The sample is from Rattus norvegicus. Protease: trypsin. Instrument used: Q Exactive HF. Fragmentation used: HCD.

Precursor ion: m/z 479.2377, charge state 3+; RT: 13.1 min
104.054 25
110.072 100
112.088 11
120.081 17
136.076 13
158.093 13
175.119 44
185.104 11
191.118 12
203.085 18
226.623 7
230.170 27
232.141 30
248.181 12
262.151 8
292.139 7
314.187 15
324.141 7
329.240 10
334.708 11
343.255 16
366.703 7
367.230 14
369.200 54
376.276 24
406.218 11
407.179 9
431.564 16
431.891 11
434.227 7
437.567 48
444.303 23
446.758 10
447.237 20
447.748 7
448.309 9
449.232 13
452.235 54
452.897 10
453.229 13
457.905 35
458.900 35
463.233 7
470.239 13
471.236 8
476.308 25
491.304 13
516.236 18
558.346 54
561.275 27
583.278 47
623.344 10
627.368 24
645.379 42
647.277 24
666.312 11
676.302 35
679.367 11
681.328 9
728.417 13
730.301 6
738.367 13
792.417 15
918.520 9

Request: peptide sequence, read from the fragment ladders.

Neutral mass 1434.691 Da (precursor m/z 479.2377, 3+).

y ions, from the C-terminus, starting at water plus a proton (19.018):
y1 175.119: +156.101 = R
y2 232.141: +57.022 = G
y ion 561.275: +329.134 = an unassigned stretch
y ion 676.302: +115.027 = D
Beyond the last y ion, up to the whole peptide (MH+): 759.40 = an unassigned stretch

With a proton (1.007) as the starting point, the b ladder from the N-terminus reads:
b1 329.240: +328.233 = V with the terminal +229.16
b2 476.308: +147.068 = F
b3 623.344: +147.036 = M(+15.99)

Across the two ladders, b 623.344 to the complement of y 676.302: 137.06 = H

Reading, N- to C-terminus: [TMT6plex]-VFM[Oxidation]HD<gap 329.134>GR (unresolved stretches are given as masses).

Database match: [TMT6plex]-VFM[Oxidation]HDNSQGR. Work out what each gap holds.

Gap 329.134 -> NSQ (329.134)
Whole peptide: calculated 1434.688 Da, measured 1434.691.

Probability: 0.99
Fragment ions: y1 = 175.119, y2 = 232.141, y5 = 561.275, y6 = 676.302, b1 = 329.240, b2 = 476.308, b3 = 623.344, y1-17 = 158.093, a2 = 448.309, parent-64^3+ = 457.905, Imm-M = 104.054, Imm-H = 110.072, Imm-R-17 = 112.088, Imm-F = 120.081, whole tag = 230.170